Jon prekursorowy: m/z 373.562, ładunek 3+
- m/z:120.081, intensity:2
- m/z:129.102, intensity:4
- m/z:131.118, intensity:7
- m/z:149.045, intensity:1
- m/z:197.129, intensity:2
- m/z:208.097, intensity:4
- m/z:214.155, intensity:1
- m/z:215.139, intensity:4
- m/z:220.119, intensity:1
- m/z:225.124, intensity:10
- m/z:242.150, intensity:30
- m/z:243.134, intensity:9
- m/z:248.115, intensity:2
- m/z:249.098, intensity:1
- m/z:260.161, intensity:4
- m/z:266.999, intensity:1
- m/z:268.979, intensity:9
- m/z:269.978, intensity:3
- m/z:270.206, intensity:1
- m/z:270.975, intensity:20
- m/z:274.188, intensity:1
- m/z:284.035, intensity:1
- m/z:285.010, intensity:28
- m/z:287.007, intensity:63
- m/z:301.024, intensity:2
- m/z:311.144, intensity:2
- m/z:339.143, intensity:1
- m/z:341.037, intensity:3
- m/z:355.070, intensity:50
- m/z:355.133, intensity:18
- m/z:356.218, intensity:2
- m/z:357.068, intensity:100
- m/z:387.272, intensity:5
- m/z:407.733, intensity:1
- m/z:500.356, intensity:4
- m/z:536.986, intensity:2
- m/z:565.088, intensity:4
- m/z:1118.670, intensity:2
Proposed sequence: (-17.03)-QHEKLIVRI, likely
Neutral mass: 1117.664 Da
Explained peaks: 249.098 b(2) | 387.272 y(3) | 407.733 b(7)-NH3^2 | 500.356 y(4) | 1118.670 prec

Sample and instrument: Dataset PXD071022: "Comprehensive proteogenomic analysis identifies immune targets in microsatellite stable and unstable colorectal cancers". The analysed material came from Homo sapiens. Experimental condition: material: primary tumor tissue (colon); clinical group: colorectal adenocarcinoma; extract: HLA class I peptides (W6/32 immunoprecipitation). Digestion protocol: none (no protease). MS instrument: Orbitrap Ascend.